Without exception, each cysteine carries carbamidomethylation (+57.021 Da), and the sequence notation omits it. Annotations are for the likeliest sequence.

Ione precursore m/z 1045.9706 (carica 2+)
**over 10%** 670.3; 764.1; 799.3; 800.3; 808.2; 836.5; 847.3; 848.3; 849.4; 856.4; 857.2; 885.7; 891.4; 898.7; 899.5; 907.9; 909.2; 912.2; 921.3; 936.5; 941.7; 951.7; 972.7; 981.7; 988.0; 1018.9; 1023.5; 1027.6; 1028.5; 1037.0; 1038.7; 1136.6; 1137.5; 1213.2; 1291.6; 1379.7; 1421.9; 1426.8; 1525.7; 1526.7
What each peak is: 670.3 y(6), 799.3 y(7) or a(7), 856.4 y(15)++, 936.5 y(8), 1037.0 precursor-H2O++, 1136.6 y(10), 1137.5 b(10)-H2O, 1525.7 y(13)
Proposed peptides:
1. SYQ[+0.9840]SVTCQVTHEGHTVEK - very low
2. SYQSVTCQVTHEGHTVEK isolated at M+1 - very low
3. SYQSVTCQ[+0.9840]VTHEGHTVEK - very low

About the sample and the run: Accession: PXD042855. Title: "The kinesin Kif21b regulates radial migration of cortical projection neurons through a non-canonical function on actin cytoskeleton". Organism of origin: Mus musculus. Conditions of this sample: material: brain cortex; time: embryonic day 18. The protease used was trypsin. The spectra come from Orbitrap Exploris 480, and fragmentation was by CID. Fragments were measured at unit resolution, so match them within 0.5 m/z.